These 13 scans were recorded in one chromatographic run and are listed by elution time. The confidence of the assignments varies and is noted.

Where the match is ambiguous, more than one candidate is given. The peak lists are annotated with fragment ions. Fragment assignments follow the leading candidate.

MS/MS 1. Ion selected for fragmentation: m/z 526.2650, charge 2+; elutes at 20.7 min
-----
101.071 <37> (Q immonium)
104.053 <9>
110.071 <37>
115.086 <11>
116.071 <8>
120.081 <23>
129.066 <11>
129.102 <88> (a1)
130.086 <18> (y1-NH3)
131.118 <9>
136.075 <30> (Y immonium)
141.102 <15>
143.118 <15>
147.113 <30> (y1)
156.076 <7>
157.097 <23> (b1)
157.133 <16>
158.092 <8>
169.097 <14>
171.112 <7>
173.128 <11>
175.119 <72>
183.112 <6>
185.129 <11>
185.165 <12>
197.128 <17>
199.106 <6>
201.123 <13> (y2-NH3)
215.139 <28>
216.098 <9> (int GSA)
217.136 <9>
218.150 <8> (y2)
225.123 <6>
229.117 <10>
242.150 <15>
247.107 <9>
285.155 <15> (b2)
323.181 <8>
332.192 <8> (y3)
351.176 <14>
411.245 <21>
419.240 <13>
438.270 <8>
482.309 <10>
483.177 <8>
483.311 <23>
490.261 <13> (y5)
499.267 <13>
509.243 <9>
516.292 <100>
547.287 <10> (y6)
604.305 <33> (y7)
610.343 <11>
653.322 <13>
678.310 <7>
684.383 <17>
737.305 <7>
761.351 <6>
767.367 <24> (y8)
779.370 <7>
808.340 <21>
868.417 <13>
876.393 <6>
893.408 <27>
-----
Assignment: (carb)-IQYGGSANAK
Estimated confidence: 0.90
Other candidates: none found
PTMs: carbamylation on the N-terminus
Chemical formula: C44H70N14O16
Monoisotopic mass: 1050.5094 Da
Neutral mass: 1050.515 Da
Residues whose order the peaks leave open: S6-A7

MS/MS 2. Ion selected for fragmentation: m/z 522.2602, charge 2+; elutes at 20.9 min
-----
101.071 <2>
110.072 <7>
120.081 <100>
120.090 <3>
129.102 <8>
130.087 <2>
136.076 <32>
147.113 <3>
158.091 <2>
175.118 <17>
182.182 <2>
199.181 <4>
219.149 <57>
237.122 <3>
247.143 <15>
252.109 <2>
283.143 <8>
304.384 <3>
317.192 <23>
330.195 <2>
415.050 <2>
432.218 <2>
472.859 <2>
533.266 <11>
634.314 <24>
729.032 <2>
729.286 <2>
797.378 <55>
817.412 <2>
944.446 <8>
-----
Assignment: no confident match
Neutral mass: 1042.506 Da

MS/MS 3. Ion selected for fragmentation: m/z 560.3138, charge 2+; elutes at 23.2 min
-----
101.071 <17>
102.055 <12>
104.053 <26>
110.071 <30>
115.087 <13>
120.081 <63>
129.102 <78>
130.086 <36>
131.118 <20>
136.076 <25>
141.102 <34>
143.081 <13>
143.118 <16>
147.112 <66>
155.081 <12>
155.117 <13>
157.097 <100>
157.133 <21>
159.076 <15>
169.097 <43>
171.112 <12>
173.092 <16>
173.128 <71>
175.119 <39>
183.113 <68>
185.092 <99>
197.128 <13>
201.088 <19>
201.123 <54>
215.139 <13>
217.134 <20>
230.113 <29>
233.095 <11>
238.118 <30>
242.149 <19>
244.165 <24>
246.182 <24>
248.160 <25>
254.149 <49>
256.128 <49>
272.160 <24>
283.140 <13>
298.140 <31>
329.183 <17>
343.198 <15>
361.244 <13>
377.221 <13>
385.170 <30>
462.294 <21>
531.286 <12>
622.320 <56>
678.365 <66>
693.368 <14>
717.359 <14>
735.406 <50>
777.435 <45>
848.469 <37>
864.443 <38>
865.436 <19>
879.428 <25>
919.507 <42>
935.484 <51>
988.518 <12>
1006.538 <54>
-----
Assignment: unassigned
Neutral mass: 1118.613 Da

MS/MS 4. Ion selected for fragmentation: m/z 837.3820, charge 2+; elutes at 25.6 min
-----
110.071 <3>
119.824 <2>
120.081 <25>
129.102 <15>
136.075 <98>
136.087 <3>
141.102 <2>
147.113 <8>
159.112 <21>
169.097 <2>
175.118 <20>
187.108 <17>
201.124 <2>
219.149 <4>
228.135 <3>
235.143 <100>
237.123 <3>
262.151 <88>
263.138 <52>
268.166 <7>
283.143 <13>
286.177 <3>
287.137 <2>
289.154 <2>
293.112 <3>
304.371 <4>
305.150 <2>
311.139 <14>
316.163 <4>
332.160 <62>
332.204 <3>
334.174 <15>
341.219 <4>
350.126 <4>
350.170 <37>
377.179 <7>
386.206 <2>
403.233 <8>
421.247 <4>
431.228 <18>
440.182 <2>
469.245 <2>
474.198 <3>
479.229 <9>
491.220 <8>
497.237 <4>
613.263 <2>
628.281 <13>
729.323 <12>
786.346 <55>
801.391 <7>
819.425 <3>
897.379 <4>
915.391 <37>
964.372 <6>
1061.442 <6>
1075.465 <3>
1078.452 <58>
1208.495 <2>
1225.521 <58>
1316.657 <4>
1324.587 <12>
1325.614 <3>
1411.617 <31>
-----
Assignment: not identified
Neutral mass: 1672.749 Da

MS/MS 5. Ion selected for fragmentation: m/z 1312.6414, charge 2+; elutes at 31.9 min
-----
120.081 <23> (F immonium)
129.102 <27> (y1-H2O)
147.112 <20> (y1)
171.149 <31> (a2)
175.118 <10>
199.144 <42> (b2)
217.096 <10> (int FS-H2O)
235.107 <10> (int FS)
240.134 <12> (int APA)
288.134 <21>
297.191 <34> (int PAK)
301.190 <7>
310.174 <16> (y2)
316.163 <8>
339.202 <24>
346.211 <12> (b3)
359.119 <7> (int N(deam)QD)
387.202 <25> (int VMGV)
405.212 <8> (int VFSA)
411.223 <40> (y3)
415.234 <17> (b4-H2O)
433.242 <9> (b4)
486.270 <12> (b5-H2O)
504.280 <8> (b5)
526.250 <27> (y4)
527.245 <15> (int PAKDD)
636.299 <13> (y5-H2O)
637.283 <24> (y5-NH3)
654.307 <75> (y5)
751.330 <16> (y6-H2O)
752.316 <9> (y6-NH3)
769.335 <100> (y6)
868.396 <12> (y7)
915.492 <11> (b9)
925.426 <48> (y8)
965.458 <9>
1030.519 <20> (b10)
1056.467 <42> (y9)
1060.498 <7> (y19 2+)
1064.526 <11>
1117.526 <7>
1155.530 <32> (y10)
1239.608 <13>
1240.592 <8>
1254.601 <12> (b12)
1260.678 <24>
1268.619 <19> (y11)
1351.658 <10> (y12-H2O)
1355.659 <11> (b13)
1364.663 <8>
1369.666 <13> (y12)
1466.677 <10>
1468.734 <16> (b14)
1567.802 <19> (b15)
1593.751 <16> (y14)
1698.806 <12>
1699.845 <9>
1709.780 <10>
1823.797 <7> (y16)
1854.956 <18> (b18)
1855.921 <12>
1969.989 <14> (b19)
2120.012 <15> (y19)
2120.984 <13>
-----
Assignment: VVFSAPAKDDSHTIVMGVN(deam)QDTYK with an M+1 precursor
Estimated confidence: 0.90
Other candidates: none found
PTMs: deamidation on N19
Chemical formula: C115H179N29O39S
Monoisotopic mass: 2622.2636 Da
Neutral mass: 2623.268 Da (M+1 peak)
Residues whose order the peaks leave open: P6-K8, S11-H12

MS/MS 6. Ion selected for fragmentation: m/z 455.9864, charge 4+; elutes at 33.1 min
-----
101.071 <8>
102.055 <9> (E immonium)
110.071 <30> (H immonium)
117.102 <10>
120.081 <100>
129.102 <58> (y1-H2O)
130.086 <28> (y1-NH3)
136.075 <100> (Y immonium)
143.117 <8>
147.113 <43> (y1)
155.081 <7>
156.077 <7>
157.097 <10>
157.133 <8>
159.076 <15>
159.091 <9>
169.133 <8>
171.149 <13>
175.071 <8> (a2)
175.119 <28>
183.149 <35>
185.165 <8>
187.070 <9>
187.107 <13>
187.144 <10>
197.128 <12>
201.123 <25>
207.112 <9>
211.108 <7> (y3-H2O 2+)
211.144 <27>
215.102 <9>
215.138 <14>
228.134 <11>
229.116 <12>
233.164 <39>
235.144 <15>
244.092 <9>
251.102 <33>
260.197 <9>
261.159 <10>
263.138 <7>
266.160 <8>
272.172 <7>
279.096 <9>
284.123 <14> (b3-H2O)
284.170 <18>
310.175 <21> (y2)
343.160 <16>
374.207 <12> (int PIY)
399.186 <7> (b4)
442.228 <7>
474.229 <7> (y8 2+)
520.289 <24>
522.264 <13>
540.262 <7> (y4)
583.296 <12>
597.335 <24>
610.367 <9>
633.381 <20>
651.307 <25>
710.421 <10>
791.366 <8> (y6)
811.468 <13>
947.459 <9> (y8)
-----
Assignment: DSVPIYVVGVNHTEYK with an M+1 precursor
Estimated confidence: 0.90
Other candidates: none found
PTMs: none
Chemical formula: C83H126N20O26
Monoisotopic mass: 1818.9152 Da
Neutral mass: 1819.916 Da (M+1 peak)
Residues whose order the peaks leave open: D1-P4, I5-V8, G9-V10, N11-H12, T13-E14

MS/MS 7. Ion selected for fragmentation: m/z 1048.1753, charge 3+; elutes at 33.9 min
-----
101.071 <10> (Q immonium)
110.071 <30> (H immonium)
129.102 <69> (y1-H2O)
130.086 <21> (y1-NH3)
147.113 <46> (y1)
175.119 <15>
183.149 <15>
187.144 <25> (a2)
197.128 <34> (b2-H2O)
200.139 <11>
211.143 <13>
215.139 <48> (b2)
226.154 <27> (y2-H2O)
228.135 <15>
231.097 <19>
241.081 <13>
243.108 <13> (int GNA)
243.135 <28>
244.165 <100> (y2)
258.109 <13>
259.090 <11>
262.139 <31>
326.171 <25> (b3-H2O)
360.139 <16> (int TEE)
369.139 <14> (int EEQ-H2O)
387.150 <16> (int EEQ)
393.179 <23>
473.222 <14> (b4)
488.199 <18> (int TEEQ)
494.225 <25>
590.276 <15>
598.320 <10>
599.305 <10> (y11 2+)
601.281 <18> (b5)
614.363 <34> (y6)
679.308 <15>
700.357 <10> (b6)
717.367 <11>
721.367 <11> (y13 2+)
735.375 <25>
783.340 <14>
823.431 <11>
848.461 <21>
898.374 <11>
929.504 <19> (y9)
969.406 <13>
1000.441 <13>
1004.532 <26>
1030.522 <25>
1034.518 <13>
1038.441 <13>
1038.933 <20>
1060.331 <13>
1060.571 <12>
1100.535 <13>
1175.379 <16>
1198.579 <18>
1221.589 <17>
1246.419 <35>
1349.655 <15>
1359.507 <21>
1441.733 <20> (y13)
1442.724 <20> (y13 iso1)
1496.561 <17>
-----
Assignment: ITEEQVNQSYEHQLPFHMSIDGNAKPK with an M+2 precursor
Estimated confidence: 0.45
Other candidates: ITEEQVNQSYEHQ(deam)LPFHMSIDGNAKPK with an M+1 precursor 0.25; ITEEQVN(deam)QSYEHQLPFHMSIDGNAKPK with an M+1 precursor 0.15
Neutral mass: 3141.504 Da (M+2 peak)

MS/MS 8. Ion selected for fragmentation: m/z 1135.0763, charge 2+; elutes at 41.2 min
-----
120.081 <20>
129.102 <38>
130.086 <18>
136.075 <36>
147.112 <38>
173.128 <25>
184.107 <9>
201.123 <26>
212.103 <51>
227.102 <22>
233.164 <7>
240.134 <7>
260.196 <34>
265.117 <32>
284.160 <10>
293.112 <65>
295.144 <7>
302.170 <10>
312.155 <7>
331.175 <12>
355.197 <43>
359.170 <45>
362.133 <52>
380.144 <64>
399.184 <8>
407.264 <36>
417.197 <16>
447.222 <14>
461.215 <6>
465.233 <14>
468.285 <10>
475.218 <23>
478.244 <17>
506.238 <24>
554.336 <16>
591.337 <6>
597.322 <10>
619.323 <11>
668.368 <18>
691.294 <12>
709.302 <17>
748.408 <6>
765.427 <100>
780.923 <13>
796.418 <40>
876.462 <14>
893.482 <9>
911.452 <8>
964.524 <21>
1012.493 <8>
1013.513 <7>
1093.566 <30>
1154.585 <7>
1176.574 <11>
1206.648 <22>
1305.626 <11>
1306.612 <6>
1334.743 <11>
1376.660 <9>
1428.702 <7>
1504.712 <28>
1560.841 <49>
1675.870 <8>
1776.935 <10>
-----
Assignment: unassigned
Neutral mass: 2268.138 Da

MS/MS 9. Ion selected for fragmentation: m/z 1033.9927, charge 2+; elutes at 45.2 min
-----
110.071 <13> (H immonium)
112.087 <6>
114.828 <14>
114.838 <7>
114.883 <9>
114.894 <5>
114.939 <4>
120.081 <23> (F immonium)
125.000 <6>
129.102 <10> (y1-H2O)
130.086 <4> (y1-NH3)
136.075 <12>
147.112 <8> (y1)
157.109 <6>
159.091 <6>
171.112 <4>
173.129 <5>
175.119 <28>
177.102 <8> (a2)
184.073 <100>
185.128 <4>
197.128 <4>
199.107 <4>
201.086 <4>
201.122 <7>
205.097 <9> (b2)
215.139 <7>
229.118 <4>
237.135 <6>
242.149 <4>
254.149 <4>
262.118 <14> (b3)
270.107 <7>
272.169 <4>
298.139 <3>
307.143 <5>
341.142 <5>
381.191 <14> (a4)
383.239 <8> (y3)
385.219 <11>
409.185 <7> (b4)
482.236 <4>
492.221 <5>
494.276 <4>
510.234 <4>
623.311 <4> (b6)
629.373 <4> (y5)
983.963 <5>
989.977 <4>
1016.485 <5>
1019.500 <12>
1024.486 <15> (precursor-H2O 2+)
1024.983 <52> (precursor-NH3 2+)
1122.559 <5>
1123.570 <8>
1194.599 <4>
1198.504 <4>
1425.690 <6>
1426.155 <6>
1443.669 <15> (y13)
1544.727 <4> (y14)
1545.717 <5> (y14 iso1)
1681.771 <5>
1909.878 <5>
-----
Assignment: GFGFITPDDGSEDVFVHVK with an M+1 precursor
Estimated confidence: 0.85
Other candidates: none found
PTMs: none
Chemical formula: C95H136N22O30
Monoisotopic mass: 2064.9793 Da
Neutral mass: 2065.971 Da (M+1 peak)
Residues whose order the peaks leave open: G1-F2, P7-V14, F15-V16, H17-V18

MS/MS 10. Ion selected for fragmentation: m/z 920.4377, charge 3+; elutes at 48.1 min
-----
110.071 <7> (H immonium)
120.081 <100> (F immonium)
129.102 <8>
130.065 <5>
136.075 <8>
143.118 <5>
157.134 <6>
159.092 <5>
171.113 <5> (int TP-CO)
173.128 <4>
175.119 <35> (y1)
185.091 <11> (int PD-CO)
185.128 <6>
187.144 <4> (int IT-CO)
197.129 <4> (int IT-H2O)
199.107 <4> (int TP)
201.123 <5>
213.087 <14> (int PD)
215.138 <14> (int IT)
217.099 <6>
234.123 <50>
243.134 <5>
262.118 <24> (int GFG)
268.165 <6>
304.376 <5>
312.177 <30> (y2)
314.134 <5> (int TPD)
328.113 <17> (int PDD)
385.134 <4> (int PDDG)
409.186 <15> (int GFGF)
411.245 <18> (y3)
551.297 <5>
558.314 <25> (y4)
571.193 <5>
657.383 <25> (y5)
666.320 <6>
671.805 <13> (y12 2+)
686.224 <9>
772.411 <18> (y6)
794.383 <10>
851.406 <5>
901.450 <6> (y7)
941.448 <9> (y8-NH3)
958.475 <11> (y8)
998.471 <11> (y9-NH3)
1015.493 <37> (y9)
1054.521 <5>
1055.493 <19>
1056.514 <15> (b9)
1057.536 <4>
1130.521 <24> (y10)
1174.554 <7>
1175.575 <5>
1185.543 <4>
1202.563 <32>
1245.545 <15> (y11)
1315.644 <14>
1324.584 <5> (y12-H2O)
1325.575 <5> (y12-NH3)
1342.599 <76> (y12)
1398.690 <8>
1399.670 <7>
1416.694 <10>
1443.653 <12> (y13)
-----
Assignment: KFFEDKGFGFITPDDGGEDVFVHR
Estimated confidence: 0.75
Other candidates: none found
Neutral mass: 2758.291 Da

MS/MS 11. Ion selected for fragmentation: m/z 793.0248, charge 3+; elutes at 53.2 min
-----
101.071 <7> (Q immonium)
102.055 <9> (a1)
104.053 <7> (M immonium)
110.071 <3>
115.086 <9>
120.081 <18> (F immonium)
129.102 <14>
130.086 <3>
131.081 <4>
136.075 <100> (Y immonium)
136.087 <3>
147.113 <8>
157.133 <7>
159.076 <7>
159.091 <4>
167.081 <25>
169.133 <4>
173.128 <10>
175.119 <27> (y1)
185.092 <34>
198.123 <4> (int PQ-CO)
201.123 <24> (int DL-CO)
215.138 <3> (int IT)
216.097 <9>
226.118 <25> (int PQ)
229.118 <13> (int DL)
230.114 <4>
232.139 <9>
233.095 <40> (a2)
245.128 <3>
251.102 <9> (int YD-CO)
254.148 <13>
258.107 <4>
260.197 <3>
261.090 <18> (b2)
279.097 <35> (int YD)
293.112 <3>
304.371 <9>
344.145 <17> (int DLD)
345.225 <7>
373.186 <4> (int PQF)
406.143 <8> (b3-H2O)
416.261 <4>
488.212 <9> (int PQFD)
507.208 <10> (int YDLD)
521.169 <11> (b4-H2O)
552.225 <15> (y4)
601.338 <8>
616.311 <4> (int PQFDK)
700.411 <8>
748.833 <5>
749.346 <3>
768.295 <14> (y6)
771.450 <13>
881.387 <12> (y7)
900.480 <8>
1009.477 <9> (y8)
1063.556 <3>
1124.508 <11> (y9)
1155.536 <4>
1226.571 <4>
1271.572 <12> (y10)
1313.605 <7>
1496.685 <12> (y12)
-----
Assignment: EMYDLDLPQFDKITDMMDR with an M+1 precursor
Estimated confidence: 0.99
Other candidates: none found
PTMs: none
Chemical formula: C102H158N24O35S3
Monoisotopic mass: 2375.0484 Da
Neutral mass: 2376.053 Da (M+1 peak)
Residues whose order the peaks leave open: E1-M2, Y3-L7, P8-Q9, T14-D15, M16-D18

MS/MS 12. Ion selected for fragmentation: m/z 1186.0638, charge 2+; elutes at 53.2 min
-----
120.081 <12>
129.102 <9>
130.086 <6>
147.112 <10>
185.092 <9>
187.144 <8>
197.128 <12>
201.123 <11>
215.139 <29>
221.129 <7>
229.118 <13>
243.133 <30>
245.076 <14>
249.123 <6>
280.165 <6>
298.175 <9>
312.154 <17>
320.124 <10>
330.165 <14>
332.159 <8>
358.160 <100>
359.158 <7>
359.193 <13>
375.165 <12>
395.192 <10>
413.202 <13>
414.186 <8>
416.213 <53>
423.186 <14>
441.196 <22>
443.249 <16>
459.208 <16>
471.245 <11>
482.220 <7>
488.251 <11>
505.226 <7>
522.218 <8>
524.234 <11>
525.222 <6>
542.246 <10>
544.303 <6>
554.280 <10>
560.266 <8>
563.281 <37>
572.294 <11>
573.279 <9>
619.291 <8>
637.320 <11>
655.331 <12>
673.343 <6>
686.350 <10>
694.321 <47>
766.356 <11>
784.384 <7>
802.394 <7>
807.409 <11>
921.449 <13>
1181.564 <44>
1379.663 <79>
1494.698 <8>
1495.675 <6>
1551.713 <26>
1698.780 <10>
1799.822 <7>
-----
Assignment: not identified
Neutral mass: 2370.113 Da

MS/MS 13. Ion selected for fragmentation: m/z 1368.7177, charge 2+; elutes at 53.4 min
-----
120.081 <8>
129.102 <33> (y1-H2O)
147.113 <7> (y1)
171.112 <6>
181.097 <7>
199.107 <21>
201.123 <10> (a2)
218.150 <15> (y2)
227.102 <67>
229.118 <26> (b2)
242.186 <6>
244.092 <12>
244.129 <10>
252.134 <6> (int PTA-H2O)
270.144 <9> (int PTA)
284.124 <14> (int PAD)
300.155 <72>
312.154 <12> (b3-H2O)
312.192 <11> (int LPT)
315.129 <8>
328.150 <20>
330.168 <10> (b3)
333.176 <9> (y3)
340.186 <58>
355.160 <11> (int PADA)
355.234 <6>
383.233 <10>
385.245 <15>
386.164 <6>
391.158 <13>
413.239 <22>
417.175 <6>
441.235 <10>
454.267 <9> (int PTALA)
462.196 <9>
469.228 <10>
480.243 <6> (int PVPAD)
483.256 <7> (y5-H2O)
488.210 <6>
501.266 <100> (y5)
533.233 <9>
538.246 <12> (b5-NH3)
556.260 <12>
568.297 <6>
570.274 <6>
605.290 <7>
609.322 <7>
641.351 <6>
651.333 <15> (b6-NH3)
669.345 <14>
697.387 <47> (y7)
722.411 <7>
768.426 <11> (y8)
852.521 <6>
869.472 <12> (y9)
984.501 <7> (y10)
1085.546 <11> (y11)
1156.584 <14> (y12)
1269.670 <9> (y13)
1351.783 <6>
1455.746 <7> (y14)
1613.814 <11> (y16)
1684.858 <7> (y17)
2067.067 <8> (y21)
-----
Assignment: Q(deam)VTPQLPTALAGTWLATDTAPVPADAK with an M+2 precursor
Estimated confidence: 0.90
Other candidates: none found
PTMs: deamidation on Q1
Chemical formula: C123H196N30O40
Monoisotopic mass: 2733.4225 Da
Neutral mass: 2735.421 Da (M+2 peak)
Residues whose order the peaks leave open: Q1-V2, P4-L6, P7-L10, G12-T13, P21-V22, P23-A24

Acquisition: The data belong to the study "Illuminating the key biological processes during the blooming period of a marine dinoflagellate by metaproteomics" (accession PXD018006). This sample is of Prorocentrum donghaiense origin. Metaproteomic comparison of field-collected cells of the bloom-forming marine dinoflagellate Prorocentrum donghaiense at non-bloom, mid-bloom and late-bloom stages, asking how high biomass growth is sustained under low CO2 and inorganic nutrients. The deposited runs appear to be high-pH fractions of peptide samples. Experimental condition: material: cells (field phytoplankton); setting: coastal sea, dinoflagellate bloom area; extract: tryptic peptides, high-pH reversed-phase fraction. Proteolysis: trypsin. Recorded with HCD fragmentation (instrument: Q Exactive HF).